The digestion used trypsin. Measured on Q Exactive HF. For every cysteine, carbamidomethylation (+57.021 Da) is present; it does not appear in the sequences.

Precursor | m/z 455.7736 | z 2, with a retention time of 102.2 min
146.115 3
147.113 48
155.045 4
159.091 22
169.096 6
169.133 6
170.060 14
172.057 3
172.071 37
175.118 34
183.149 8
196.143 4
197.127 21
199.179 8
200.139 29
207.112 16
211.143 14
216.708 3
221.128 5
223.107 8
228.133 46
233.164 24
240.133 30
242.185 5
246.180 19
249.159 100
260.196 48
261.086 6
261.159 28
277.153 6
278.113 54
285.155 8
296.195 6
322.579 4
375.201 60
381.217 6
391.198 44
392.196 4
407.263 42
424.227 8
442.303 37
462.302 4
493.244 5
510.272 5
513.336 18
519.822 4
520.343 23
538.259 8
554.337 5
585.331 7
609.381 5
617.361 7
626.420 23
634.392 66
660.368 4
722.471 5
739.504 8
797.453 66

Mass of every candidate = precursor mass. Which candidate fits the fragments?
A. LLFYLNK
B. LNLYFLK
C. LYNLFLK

Answer C: LYNLFLK. Count the b and y ions that match: 3 for A, 5 for B and 8 for C.

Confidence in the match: 0.99
Peak identities: {"a2": 249.159, "y6": 797.453, "y5": 634.392, "internal NLF": 375.201, "y1": 147.113, "y2": 260.196, "b3": 391.198, "y3": 407.263, "y4": 520.343, "y5-NH3": 617.361, "b2": 277.153, "y2-H2O": 242.185}